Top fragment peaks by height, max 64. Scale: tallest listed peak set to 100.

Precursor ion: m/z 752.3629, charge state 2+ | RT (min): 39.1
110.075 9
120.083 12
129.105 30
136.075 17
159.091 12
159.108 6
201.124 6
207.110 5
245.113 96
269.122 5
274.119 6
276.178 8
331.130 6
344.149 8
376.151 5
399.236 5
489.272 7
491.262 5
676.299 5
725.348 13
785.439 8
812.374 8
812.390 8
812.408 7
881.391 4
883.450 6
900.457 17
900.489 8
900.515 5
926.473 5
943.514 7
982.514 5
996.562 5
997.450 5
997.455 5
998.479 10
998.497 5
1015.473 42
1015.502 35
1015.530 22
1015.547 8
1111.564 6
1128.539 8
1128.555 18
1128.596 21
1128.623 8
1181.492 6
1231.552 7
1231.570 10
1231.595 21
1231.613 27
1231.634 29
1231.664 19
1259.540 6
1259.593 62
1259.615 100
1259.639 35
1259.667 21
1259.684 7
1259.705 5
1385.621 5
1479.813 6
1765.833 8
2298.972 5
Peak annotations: 245.113 y2; 376.151 y3; 399.236 b3; 785.439 b6; 900.457 b7; 1015.473 b8; 1128.555 b9; 1259.615 b10; 269.122 b2-NH3; 883.450 b7-NH3; 997.455 b8-H2O; 998.479 b8-NH3; 1111.564 b9-NH3; 1231.613 a10; 344.149 int. LDD; 159.091 imm(W)
Possible sequences: {"RELSWLDDLMPE": 0.99}
Modified residues: none
Elemental formula: C66H102N16O22S
Precursor mass error: +2.5 ppm
Intensity explained: 40%
Cleavages seen: 6 of 11
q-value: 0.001
Neutral mass: 1502.711 Da
Order not fixed by the main ion series: R1-L3, S4-L6, P11-E12

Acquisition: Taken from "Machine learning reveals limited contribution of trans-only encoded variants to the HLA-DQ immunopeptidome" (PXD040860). The sample comes from Homo sapiens. Sample conditions: run type: fraction series; strain: IHW09004; material: HLA-homozygous B lymphoblastoid cells; medium: RPMI with 15% fetal bovine serum and sodium pyruvate; extract: HLA-DQ-bound peptides (SPVL3 antibody affinity eluate); fraction: RP-HPLC fraction 26. A protease was not used on the sample before the peptides were measured. Data acquired on TripleTOF 5600.